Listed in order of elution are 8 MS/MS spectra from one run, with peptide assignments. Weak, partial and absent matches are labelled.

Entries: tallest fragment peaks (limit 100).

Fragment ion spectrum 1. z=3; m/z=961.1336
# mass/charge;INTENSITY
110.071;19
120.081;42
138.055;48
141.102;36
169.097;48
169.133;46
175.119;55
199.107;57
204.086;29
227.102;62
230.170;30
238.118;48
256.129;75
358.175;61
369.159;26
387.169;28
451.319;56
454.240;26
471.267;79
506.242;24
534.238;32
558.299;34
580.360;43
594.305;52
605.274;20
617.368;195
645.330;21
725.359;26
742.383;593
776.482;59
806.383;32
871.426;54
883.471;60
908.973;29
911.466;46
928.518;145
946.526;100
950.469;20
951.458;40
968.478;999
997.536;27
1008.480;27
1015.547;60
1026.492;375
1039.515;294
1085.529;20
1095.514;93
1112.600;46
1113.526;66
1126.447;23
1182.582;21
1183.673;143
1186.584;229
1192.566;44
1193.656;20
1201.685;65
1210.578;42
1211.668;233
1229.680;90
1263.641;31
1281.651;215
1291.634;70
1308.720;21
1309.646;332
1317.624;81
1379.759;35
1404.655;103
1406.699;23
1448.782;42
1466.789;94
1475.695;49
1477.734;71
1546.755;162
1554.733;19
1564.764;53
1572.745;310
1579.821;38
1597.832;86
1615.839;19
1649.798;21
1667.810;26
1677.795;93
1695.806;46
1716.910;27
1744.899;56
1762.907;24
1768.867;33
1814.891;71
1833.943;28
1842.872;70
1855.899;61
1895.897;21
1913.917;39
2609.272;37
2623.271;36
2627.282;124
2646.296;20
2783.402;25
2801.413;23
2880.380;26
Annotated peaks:
175.119,y1 +R
471.267,y5
558.299,y6 +S
645.330,y7 +S
742.383,y8 +P
871.426,y9 +E
968.478,y10 +P
1039.515,y11 +A
1186.584,y12 +F
1317.624,y13 +M
1404.655,y14 +S
1475.695,y15 +A
1572.745,y16 +P
1768.867,y18 +PV
1855.899,y19 +S
358.175,b3 2+ +[TMTpro]-SRS[Phospho]
911.466,b5 +PV
1026.492,b6 +D
1113.526,b7 +S
1210.578,b8 +P
1309.646,b9 +V
1406.699,b10 +P
1477.734,b11 +A
1564.764,b12 +S
1695.806,b13 +M
1842.872,b14 +F
1913.917,b15 +A
454.240,y5-NH3
725.359,y8-NH3
950.469,y10-H2O
951.458,y10-NH3
1554.733,y16-H2O
617.368,b3-H3PO4
928.518,b6-H3PO4
1008.480,b6-H2O
1015.547,b7-H3PO4
1095.514,b7-H2O
1112.600,b8-H3PO4
1192.566,b8-H2O
1211.668,b9-H3PO4
1291.634,b9-H2O
1308.720,b10-H3PO4
1379.759,b11-H3PO4
1466.789,b12-H3PO4
1546.755,b12-H2O
1597.832,b13-H3PO4
1677.795,b13-H2O
1744.899,b14-H3PO4
1895.897,b15-H2O
883.471,a5
1085.529,a7
1182.582,a8
1281.651,a9
1667.810,a13
1814.891,a14
141.102,internal-PA-CO
169.097,internal-PA
199.107,internal-PE-CO
227.102,internal-PE
238.118,internal-PAS-H2O
256.129,internal-PAS
387.169,internal-PASM
534.238,internal-PASMF
605.274,internal-PASMFA
120.081,F immonium
Match: [TMTpro]-SRS[Phospho]PVDSPVPASMFAPEPSSPGAAR [95%]
Modifications: a TMTpro tag on the N-terminus and phosphorylation on S3
Elemental formula: C115[13C]7H195N32[15N]2O42PS
Taxon: Rattus norvegicus

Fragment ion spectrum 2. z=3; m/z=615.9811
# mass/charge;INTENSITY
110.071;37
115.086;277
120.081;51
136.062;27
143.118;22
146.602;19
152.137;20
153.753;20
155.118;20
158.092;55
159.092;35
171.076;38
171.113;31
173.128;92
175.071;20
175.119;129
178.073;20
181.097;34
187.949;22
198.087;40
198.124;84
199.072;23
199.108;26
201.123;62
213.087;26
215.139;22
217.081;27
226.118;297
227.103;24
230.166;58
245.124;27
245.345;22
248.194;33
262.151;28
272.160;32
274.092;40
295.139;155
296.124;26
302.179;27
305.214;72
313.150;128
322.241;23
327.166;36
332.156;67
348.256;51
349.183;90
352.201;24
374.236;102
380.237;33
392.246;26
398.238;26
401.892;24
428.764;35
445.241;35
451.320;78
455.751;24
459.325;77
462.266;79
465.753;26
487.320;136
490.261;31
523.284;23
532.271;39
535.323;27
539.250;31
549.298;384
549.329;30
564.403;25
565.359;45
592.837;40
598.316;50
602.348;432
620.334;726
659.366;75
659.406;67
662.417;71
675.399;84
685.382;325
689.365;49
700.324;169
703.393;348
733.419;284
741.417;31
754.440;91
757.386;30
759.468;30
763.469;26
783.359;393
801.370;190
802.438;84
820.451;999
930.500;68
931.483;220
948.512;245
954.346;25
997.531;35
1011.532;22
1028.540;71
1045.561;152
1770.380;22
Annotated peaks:
175.119,y1 +R
262.151,y2 +S
349.183,y3 +S
462.266,y4 +L
549.298,y5 +S
620.334,y6 +A
733.419,y7 +L
820.451,y8 +S
948.512,y9 +Q
1045.561,y10 +P
523.284,y10 2+
700.324,b3 +[TMTpro]-S[Phospho]LD
801.370,b4 +T
158.092,y1-NH3
245.124,y2-NH3
332.156,y3-NH3
445.241,y4-NH3
532.271,y5-NH3
802.438,y8-H2O
930.500,y9-H2O
931.483,y9-NH3
465.753,y9-H2O 2+
1028.540,y10-NH3
487.320,b2-H3PO4
602.348,b3-H3PO4
703.393,b4-H3PO4
783.359,b4-H2O
171.113,internal-TP-CO
173.128,internal-SL-CO
175.071,internal-SS
181.097,internal-TP-H2O
198.124,internal-PQ-CO
199.072,internal-DT-H2O
199.108,internal-TP
201.123,internal-SL
217.081,internal-DT
226.118,internal-PQ
272.160,internal-SLA
295.139,internal-PQS-H2O
313.150,internal-PQS
327.166,internal-TPQ
305.214,tag ion
Match: [TMTpro]-S[Phospho]LDTPQSLASLSSR [99%]
Modifications: a TMTpro tag on the N-terminus and phosphorylation on S1
Elemental formula: C68[13C]7H130N19[15N]2O30P
Taxon: Rattus norvegicus

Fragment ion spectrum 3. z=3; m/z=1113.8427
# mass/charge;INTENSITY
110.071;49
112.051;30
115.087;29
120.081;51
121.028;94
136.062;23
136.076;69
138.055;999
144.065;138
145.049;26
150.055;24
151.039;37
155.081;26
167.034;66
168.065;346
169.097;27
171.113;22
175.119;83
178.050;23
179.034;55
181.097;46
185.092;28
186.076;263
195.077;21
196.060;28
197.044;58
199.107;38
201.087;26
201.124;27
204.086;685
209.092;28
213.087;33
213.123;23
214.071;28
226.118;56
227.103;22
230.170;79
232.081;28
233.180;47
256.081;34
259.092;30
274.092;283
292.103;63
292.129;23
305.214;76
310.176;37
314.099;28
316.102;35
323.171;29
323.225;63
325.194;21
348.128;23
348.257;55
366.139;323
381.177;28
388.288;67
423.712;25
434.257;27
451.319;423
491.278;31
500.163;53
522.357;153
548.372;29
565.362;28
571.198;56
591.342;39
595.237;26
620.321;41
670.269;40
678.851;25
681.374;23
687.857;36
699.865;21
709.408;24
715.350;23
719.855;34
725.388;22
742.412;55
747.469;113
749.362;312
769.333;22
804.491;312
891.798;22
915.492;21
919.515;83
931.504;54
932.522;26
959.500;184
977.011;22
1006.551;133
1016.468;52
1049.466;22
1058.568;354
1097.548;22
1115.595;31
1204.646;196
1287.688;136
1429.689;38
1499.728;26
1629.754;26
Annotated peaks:
451.319,y1 +K[TMTpro]
522.357,y2 +A
747.469,y4 +PQ
804.491,y5 +G
919.515,y6 +D
1006.551,y7 +S
1204.646,y9 +PT
491.278,b2 +[TMTpro]-GE
620.321,b3 +E
749.362,b4 +E
959.500,b6 +PL
1058.568,b7 +V
1115.595,b8 +G
1287.688,y10-H3PO4
931.504,a6
305.214,tag ion
Match: [TMTpro]-GEEEPLVGS[Phospho]EDEAVET[Phospho]PTSDGPQAK[TMTpro] [98%]
Modifications: a TMTpro tag on the N-terminus, phosphorylation on S9, phosphorylation on T16 and a TMTpro tag on K25
Elemental formula: C122[13C]14H219N29[15N]4O59P2
Taxon: Rattus norvegicus

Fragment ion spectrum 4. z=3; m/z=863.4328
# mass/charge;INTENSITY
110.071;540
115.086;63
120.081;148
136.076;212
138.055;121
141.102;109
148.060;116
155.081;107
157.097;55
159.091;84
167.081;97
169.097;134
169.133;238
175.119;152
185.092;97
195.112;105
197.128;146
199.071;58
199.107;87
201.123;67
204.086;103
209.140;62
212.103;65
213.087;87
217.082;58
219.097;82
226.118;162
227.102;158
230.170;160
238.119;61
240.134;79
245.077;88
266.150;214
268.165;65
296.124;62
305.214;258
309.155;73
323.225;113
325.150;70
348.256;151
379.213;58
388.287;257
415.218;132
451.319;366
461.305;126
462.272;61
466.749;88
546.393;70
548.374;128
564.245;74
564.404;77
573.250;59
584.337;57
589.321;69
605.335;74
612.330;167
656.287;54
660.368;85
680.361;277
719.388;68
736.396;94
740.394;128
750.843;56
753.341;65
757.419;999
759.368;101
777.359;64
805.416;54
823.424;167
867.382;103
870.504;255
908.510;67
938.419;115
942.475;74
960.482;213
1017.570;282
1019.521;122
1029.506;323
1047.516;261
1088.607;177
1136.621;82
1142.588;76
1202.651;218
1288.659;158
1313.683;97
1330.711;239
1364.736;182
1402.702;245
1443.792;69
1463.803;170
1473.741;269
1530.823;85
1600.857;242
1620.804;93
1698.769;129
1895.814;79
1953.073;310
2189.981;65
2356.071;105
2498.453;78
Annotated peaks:
175.119,y1 +R
660.368,y6
757.419,y7 +P
379.213,y7 2+
870.504,y8 +L
1017.570,y9 +F
1088.607,y10 +A
1202.651,y11 +N
1330.711,y12 +Q
1443.792,y13 +I
1530.823,y14 +S
573.250,b7 2+
750.843,b10 2+ +IQN
740.394,y7-NH3
1313.683,y12-NH3
589.321,b3-H3PO4
736.396,b4-H3PO4
823.424,b5-H3PO4
960.482,b6-H3PO4
1047.516,b7-H3PO4
564.245,b7-H2O 2+
1288.659,b9-H3PO4
1402.702,b10-H3PO4
1473.741,b11-H3PO4
777.359,b11-H2O 2+
1620.804,b12-H3PO4
110.071,H immonium
120.081,F immonium
305.214,tag ion
Match: [TMTpro]-S[Phospho]QSFSHSIQNAFLPPSSITR [55%]; or [TMTpro]-SQSFS[Phospho]HSIQNAFLPPSSITR [20%]; or [TMTpro]-SQS[Phospho]FSHSIQNAFLPPSSITR [20%]
These differ only in where the modification sits.
Taxon: Rattus norvegicus

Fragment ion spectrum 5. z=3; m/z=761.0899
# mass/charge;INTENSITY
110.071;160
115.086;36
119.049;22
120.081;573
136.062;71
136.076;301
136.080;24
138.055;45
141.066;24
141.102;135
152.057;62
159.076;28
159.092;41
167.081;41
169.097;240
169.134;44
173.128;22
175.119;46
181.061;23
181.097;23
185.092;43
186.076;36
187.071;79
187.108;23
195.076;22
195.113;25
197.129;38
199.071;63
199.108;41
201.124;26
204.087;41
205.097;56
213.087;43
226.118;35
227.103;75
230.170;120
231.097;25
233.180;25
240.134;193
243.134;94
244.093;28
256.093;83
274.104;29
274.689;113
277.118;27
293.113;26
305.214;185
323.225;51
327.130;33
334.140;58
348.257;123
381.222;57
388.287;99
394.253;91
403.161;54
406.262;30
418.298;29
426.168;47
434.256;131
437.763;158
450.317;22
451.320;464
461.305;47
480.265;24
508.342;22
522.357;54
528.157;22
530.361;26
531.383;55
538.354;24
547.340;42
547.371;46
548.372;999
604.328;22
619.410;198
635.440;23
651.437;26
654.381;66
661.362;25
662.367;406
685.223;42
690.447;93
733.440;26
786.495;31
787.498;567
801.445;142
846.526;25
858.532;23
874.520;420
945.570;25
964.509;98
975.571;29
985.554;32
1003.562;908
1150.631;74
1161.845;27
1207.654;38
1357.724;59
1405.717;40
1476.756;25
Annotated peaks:
451.320,y1 +K[TMTpro]
548.372,y2 +P
274.689,y2 2+
619.410,y3 +A
690.447,y4 +A
787.498,y5 +P
394.253,y5 2+
858.532,y6 +A
945.570,y7 +S
434.256,b1 +[TMTpro]-E
547.340,b2 +I
662.367,b3 +D
874.520,b5 +VL
1003.562,b6 +E
1150.631,b7 +F
1207.654,b8 +G
530.361,y2-H2O
801.445,y13-H2O 2+
985.554,b6-H2O
1405.717,b10-H2O
1476.756,b11-H2O
406.262,a1
846.526,a5
975.571,a6
141.066,internal-SA-H2O
141.102,internal-AP-CO
159.076,internal-SA
169.097,internal-AP
187.071,internal-GE
205.097,internal-FG
240.134,internal-APA
243.134,internal-LE
256.093,internal-GES-H2O
274.104,internal-GES
277.118,internal-EF
334.140,internal-EFG
120.081,F immonium
305.214,tag ion
Match: [TMTpro]-EIDVLEFGESAPAAPK[TMTpro] [99%]
Modifications: a TMTpro tag on the N-terminus and a TMTpro tag on K16
Elemental formula: C91[13C]14H167N19[15N]4O32
Taxon: Rattus norvegicus

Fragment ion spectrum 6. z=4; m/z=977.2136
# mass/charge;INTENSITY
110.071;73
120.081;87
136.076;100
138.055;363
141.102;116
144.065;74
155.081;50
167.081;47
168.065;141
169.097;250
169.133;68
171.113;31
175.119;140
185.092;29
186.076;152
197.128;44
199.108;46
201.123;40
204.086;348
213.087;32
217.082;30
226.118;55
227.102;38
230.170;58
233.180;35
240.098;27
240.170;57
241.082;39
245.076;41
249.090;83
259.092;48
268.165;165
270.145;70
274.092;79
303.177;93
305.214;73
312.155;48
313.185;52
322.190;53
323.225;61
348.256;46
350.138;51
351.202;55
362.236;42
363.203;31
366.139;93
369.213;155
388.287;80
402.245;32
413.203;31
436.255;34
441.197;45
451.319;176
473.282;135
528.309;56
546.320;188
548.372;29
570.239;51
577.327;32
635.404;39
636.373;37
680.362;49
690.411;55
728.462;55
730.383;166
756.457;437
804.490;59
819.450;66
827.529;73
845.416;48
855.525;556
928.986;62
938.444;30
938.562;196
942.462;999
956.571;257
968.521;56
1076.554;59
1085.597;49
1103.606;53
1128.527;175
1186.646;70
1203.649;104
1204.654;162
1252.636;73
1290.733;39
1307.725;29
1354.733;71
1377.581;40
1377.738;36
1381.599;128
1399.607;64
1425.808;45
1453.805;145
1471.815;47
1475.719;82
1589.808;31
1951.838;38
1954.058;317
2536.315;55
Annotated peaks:
175.119,y1 +R
303.177,y2 +Q
402.245,y3 +V
473.282,y4 +A
730.383,y6 +QE
845.416,y7 +D
942.462,y8 +P
1128.527,y10 +GE
362.236,b1 +[TMTpro]-G
546.320,b3 +PS
756.457,b5 +PL
855.525,b6 +V
956.571,b7 +T
1103.606,b8 +M[Oxidation]
1204.654,b9 +T
1471.815,b12 +PAV
1399.607,y13-H3PO4
528.309,b3-H2O
938.562,b7-H2O
1085.597,b8-H2O
1186.646,b9-H2O
1354.733,b11-H2O
1453.805,b12-H2O
728.462,a5
827.529,a6
141.102,internal-PA-CO
167.081,internal-PS-H2O
169.097,internal-PA
169.133,internal-VP-CO
171.113,internal-AV
185.092,internal-PS
197.128,internal-VP
199.108,internal-TP
201.123,internal-VT
213.087,internal-PD
217.082,internal-DE-CO
227.102,internal-EP
241.082,internal-EE-H2O
245.076,internal-DE
249.090,internal-TM[Oxidation]
259.092,internal-EE
268.165,internal-PAV
270.145,internal-TPA
312.155,internal-PVD
350.138,internal-TM[Oxidation]T
369.213,internal-TPAV
413.203,internal-TPVD
436.255,internal-PAVPA
441.197,internal-PVDE
570.239,internal-PVDEE
305.214,tag ion
Match: [TMTpro]-GPSPLVTM[Oxidation]TPAVPAVTPVDEES[Phospho]SDGEPDQEAVQR [40%]; or [TMTpro]-GPSPLVTM[Oxidation]TPAVPAVTPVDEESS[Phospho]DGEPDQEAVQR [40%]; or [TMTpro]-GPSPLVTM[Oxidation]TPAVPAVT[Phospho]PVDEESSDGEPDQEAVQR [15%]
These differ only in where the modification sits.
Taxon: Rattus norvegicus

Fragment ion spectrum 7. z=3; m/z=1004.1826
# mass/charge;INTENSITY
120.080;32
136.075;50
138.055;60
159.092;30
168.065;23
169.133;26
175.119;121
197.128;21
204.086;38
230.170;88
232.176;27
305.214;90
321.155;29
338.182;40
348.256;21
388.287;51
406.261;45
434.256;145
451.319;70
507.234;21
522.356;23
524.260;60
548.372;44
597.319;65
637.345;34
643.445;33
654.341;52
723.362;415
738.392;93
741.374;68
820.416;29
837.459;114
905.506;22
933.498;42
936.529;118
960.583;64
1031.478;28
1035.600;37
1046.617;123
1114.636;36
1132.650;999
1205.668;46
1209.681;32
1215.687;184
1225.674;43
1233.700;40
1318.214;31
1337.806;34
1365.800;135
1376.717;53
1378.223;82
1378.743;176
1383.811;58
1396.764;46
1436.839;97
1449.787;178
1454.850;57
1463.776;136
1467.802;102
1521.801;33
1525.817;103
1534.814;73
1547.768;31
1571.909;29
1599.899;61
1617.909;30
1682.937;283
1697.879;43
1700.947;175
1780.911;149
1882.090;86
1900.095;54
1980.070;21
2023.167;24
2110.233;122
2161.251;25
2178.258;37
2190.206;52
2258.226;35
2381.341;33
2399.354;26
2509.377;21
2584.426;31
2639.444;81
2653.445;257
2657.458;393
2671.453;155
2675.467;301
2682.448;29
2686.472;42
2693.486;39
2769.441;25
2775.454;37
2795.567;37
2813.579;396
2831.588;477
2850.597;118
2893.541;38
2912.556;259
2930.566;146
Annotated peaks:
175.119,y1 +R
338.182,y2 +Y
524.260,y3 +W
637.345,y4 +L
738.392,y5 +T
837.459,y6 +V
936.529,y7 +V
1035.600,y8 +V
1132.650,y9 +P
1547.768,y12 +AYT[Phospho]
1980.070,y13 +K[TMTpro]
2190.206,y15 +PL
434.256,b1 +[TMTpro]-E
597.319,b2 +Y
654.341,b3 +G
1031.478,b6 +S[Phospho]PL
1463.776,b7 +K[TMTpro]
1534.814,b8 +A
1697.879,b9 +Y
321.155,y2-NH3
507.234,y3-NH3
1114.636,y9-H2O
1215.687,y10-H3PO4
1378.743,y11-H3PO4
1449.787,y12-H3PO4
1882.090,y13-H3PO4
1046.617,y15-H3PO4 2+
723.362,b4-H3PO4
820.416,b5-H3PO4
933.498,b6-H3PO4
1365.800,b7-H3PO4
1436.839,b8-H3PO4
1599.899,b9-H3PO4
1780.911,b10-H3PO4
406.261,a1
169.133,internal-PV-CO
197.128,internal-PV
643.445,internal-PLK[TMTpro]
136.075,Y immonium
159.092,W immonium
305.214,tag ion
Match: [TMTpro]-EYGS[Phospho]PLK[TMTpro]AYT[Phospho]PVVVTLWYR [99%]
Modifications: a TMTpro tag on the N-terminus, phosphorylation on S4, a TMTpro tag on K7 and phosphorylation on T10
Elemental formula: C124[13C]14H212N26[15N]4O40P2

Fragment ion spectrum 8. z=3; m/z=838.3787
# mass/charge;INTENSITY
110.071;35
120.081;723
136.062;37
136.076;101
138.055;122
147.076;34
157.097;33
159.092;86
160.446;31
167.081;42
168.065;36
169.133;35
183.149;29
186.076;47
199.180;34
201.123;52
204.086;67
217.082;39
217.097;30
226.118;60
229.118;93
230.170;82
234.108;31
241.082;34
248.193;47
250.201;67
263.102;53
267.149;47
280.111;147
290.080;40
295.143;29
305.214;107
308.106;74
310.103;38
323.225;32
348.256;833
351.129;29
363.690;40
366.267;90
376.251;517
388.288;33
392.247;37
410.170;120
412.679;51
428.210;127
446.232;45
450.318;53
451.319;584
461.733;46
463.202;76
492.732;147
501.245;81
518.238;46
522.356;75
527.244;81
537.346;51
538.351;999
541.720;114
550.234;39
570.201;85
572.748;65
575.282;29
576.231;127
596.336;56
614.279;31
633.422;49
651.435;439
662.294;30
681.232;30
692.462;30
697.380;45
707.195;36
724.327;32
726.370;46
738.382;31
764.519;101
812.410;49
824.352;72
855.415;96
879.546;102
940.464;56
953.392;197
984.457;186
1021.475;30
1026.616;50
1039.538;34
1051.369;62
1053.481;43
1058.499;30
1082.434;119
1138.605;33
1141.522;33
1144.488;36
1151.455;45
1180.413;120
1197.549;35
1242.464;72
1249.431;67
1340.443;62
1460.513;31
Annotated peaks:
451.319,y1 +K[TMTpro]
538.351,y2 +S
651.435,y3 +L
764.519,y4 +L
879.546,y5 +D
1026.616,y6 +F
376.251,b1 +[TMTpro]-A
1051.369,b6
1180.413,b7 +E
1340.443,b8 +C[Carbamidomethyl]
633.422,y3-H2O
824.352,b5-H3PO4
953.392,b6-H3PO4
1082.434,b7-H3PO4
1242.464,b8-H3PO4
348.256,a1
201.123,internal-LS
229.118,internal-DL
263.102,internal-FD
267.149,internal-FF-CO
280.111,internal-C[Carbamidomethyl]F-CO
290.080,internal-EC[Carbamidomethyl]
295.143,internal-FF
308.106,internal-C[Carbamidomethyl]F
410.170,internal-FFD
570.201,internal-C[Carbamidomethyl]FFD
120.081,F immonium
305.214,tag ion
Match: [TMTpro]-APS[Phospho]S[Phospho]DEEC[Carbamidomethyl]FFDLLSK[TMTpro] [99%]
Modifications: a TMTpro tag on the N-terminus, phosphorylation on S3, phosphorylation on S4, carbamidomethylation on C8 and a TMTpro tag on K15
Elemental formula: C92[13C]14H165N19[15N]4O40P2S
Taxon: Rattus norvegicus

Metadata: The specimen is from Rattus norvegicus. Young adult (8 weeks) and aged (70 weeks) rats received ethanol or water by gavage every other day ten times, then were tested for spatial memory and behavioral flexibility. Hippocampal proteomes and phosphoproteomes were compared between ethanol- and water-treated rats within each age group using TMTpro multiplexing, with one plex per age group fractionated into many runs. The sample: material: hippocampus; time: aged (70 weeks old at start); extract: phosphopeptide enrichment; tmt mix: ethanol gavage and water gavage rats; fraction: 11. Protease: trypsin. What were the spectra measured on? Q Exactive HF.